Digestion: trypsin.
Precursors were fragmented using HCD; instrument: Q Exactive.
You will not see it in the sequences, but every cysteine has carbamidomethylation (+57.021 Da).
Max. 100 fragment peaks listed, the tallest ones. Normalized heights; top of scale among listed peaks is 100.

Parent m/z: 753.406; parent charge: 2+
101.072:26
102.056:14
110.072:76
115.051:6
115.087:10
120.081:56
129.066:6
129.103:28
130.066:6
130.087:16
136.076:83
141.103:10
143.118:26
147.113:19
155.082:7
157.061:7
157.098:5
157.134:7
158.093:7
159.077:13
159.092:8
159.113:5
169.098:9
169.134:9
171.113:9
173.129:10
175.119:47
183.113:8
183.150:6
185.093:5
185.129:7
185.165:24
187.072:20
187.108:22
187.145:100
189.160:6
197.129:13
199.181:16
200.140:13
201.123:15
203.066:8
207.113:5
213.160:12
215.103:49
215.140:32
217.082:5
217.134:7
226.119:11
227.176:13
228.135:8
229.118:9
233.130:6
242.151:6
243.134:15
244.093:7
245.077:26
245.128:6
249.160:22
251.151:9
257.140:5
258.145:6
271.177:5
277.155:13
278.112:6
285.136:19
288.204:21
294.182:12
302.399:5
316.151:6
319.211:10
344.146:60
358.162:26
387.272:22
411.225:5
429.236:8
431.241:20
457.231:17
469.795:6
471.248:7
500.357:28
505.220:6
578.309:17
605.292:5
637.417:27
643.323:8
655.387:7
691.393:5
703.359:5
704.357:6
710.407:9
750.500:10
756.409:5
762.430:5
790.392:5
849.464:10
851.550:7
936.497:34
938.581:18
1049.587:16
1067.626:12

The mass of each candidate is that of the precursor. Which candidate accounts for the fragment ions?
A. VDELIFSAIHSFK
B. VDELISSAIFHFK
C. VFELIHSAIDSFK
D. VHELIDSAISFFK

Pick B, VDELISSAIFHFK. b and y ions with a match: 7 for A, 12 for B, 2 for C and 2 for D.

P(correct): 0.99
Ion assignments:
| m/z | ion |
|---|---|
| 110.072 | Imm-H |
| 344.146 | b3 |
| 120.081 | Imm-F |
| 215.103 | b2 |
| 936.497 | y8 |
| 129.103 | y1-H2O |
| 358.162 | internal-DEL |
| 187.108 | a2 |
| 431.241 | y3 |
| 147.113 | y1 |
| 457.231 | b4 |
| 578.309 | y4 |
| 130.087 | y1-NH3 |
| 1049.587 | y9 |
| 102.056 | Imm-E |
| 277.155 | y2-NH3 |
| 294.182 | y2 |
| 849.464 | y7 |
| 429.236 | a4 |
| 471.248 | internal-DELI |
| 316.151 | a3 |
| 762.430 | y6 |
| 691.393 | y5 |